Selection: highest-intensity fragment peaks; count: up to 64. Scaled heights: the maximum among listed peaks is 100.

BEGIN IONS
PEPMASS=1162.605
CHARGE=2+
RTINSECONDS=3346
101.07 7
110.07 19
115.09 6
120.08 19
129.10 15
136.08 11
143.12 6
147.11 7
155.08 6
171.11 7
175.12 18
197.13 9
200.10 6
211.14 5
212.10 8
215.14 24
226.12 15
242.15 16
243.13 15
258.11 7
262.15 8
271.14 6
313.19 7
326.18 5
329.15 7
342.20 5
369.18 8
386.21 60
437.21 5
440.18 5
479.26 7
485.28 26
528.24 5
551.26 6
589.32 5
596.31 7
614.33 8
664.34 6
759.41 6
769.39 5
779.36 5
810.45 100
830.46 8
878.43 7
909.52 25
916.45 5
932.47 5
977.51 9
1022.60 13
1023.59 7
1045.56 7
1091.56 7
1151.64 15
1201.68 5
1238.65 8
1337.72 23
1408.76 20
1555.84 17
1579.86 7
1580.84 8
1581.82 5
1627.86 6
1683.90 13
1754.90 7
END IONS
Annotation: y1 175.12; y4 386.21; y5 485.28; y6 614.33; y8 810.45; y9 909.52; y10 1022.60; y11 1151.64; y12 1337.72; y13 1408.76; y14 1555.84; y16 1683.90; y17 1754.90; b2 171.11; b3 242.15; b4 313.19; b9 769.39; b10 916.45; y4-17 369.18; y6-18 596.31; a2 143.12; int(PG) 155.08; int(VP) 197.13; int(AQ) 200.10; int(PGG) 212.10; int(EI-28) 215.14; int(EI) 243.13; int(QE) 258.11; int(AAQ) 271.14; int(AQE) 329.15; int(EIV) 342.20; Imm-Q 101.07; Imm-F 120.08
Peptide call: GIAAQEAGAFAWEIVPVEVPGGR
ID confidence: 99%
Modifications: none; Molecular formula: C106H162N28O31; Monoisotopic mass: 2323.1961 Da; Matched intensity: 70%; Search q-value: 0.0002; Stretches of unproven order: G1-I2, Q5-E6, G8-A9, P16-V17, P20-G22

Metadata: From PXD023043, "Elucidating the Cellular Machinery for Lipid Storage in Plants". The sample was taken from Nicotiana benthamiana. For digestion, trypsin was used. Spectrometer: Q Exactive.